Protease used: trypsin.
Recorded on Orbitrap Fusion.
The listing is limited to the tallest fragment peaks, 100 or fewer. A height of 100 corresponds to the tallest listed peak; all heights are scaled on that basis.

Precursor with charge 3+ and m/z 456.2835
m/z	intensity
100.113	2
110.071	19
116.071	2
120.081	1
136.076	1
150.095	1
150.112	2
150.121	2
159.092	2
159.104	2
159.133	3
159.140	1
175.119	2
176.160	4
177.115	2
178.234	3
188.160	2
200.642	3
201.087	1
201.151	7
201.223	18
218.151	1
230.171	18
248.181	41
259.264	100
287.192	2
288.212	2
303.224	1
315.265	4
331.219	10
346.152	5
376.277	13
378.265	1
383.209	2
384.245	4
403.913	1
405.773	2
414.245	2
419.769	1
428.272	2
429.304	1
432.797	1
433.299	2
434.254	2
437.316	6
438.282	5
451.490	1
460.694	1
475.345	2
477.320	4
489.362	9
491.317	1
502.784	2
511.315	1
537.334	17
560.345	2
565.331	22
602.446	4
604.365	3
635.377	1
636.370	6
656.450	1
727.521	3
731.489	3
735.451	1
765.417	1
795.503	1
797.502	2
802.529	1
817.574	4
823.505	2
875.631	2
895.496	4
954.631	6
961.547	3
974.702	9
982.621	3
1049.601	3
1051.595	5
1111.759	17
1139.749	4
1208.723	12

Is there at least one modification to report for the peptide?
Reportable modification: yes; a TMT 6/10/11-plex tag on the N-terminus and a TMT 6/10/11-plex tag on K8.

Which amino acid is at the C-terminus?
Lysine, symbol K.

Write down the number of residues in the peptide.
Peptide length = 8 residues.

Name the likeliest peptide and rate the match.
(+229.16)-TPHAEILK(+229.16), fairly confident, 90%

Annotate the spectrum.
110.071 immonium H
230.171 whole tag
303.224 a1
331.219 b1
376.277 y1
383.209 b5²⁺
428.272 b2
489.362 y2
537.334 a3
565.331 b3
602.446 y3
636.370 b4
731.489 y4
765.417 b5
802.529 y5

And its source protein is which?
Methionine-binding lipoprotein MetQ (metQ, O32167), residues 40 to 47.

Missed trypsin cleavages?
It has none.